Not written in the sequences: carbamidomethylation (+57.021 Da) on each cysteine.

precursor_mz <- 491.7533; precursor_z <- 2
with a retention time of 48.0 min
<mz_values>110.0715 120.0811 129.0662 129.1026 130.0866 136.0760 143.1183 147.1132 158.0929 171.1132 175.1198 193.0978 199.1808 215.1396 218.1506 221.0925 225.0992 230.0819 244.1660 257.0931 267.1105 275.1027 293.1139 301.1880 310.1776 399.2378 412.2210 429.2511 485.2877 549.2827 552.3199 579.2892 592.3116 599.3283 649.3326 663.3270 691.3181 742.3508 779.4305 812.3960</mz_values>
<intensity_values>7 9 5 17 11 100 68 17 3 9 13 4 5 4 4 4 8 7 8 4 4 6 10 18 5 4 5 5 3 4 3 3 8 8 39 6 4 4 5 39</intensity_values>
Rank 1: GIYGYQGPK
Certainty: confident
PTMs: none
Formula: C46H67N11O13
Explained intensity: 72%
Observed mass: 981.492 Da
Residues whose order the peaks leave open: G1-I2
Marked peaks:
ion	m/z
y1-H2O	129.1026
y1-NH3	130.0866
immonium Y	136.0760
a2	143.1183
y1	147.1132
b2	171.1132
int YG-CO	193.0978
int YG	221.0925
y2	244.1660
y3	301.1880
y4-NH3	412.2210
y4	429.2511
y5	592.3116
y6	649.3326
y7	812.3960

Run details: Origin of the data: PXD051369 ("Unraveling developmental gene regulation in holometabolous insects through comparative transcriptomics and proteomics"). Sampled organism(s): Bombyx mori. Sample details: material: whole animal; time: pupa, day 3 post-pupation; stage: pupa. Digestion of the proteins employed trypsin. Fragmentation was carried out by HCD, with Orbitrap Exploris 480 as the instrument.